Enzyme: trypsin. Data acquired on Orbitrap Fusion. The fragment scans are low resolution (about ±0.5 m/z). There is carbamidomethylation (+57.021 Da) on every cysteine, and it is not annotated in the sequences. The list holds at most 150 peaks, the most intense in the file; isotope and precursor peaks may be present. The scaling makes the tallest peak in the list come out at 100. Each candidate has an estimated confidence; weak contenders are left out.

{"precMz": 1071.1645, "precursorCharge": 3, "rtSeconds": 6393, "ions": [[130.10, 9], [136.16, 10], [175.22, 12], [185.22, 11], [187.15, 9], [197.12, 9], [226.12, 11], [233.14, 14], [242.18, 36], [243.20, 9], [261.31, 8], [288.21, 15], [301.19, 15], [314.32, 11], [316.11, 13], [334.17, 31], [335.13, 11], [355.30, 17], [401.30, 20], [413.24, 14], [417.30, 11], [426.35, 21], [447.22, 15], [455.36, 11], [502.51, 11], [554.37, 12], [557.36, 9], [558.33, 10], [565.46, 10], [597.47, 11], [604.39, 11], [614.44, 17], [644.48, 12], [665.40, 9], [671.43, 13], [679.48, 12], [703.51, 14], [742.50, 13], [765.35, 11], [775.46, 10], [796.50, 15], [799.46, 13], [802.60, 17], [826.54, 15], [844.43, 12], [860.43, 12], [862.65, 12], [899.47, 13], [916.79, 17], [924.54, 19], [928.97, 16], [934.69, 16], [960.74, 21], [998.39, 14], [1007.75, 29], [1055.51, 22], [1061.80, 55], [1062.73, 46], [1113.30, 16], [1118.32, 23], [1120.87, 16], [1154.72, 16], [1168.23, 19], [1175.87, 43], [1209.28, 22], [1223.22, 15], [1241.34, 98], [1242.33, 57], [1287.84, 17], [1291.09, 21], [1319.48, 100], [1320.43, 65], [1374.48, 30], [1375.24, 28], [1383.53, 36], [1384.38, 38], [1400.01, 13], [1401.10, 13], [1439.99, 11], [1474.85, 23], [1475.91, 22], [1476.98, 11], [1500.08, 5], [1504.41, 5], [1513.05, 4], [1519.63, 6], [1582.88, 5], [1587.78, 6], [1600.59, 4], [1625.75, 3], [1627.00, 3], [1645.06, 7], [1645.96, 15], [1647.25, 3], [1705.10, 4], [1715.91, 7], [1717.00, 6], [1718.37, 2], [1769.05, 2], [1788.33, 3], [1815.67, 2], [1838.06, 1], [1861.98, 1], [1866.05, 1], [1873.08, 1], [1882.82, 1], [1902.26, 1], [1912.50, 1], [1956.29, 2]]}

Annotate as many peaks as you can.
y9 998.39, y10 1055.51, y11 1154.72, y14 1519.63, y18²⁺ 960.74, y20²⁺ 1061.80, y21²⁺ 1118.32, y22²⁺ 1175.87, y23²⁺ 1241.34, y25²⁺ 1319.48, y26²⁺ 1383.53, y27²⁺ 1439.99, y28²⁺ 1513.05, b2 187.15, b3 334.17, b4 447.22, b26²⁺ 1374.48, y28-H2O²⁺ 1504.41, b3-H2O 316.11, b5-H2O 557.36, b6-H2O 614.44, b8-H2O 844.43, b15-H2O²⁺ 802.60, y1 or y3²⁺ 175.22

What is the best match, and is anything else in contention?
EGFIQGVMDITTTEVADHLVGGVM[Oxidation]ACDSSR
Certainty: near certain, 98%

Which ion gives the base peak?
m/z: 1319.48 | Ion: y25²⁺ | Description: the last 25 residues (GVMDITTTEVADHLVGGVMACDSSR), charge 2+

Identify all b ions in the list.
b2, b3, b4 and b26.

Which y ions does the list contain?
y9, y10, y11, y14, y18, y20, y21, y22, y23, y25, y26, y27 and y28.

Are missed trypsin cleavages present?
Missed cleavages: none.